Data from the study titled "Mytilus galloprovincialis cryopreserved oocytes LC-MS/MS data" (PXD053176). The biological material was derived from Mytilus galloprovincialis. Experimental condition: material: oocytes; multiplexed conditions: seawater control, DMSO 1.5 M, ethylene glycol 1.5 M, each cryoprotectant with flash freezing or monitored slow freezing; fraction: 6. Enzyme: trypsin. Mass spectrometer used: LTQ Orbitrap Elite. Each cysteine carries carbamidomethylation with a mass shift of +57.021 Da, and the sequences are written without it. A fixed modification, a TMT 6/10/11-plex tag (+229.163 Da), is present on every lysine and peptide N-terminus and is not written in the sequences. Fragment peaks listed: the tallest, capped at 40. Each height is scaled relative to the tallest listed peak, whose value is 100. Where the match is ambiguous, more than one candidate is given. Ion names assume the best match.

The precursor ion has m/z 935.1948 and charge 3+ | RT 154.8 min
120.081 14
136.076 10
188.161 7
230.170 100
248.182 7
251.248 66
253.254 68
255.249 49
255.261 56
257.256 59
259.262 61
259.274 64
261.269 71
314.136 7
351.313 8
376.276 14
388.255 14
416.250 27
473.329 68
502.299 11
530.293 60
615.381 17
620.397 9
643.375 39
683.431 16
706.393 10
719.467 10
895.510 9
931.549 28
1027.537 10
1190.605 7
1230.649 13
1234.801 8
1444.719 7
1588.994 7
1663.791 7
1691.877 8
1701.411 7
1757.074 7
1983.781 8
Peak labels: 376.276 y1 +K; 473.329 y2 +P; 620.397 y3 +F; 719.467 y4 +V; 931.549 y6 +PD; 416.250 b1 +W; 530.293 b2 +N; 643.375 b3 +I; 1027.537 b7; 1190.605 b8 +Y; 388.255 a1; 502.299 a2; 615.381 a3; 314.136 internal-PES; 683.431 internal-PIKD; 895.510 internal-PIKDPD; 120.081 imm(F); 136.076 imm(Y); 230.170 whole tag
Likeliest peptide: WNIPESAYPIKDPDVFPK
Confidence: 99%
PTMs: only the fixed ones | Monoisotopic mass: 2802.5565 Da | Mass error: +2.2 ppm | Backbone bonds with an ion: 10 of 17 | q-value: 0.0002 | Protein match: Hexosyltransferase (MGAL_10B024718, A0A8B6FVD7) | Position in protein: 304-321 | Protein's organism: Mytilus galloprovincialis | Observed mass: 2802.563 Da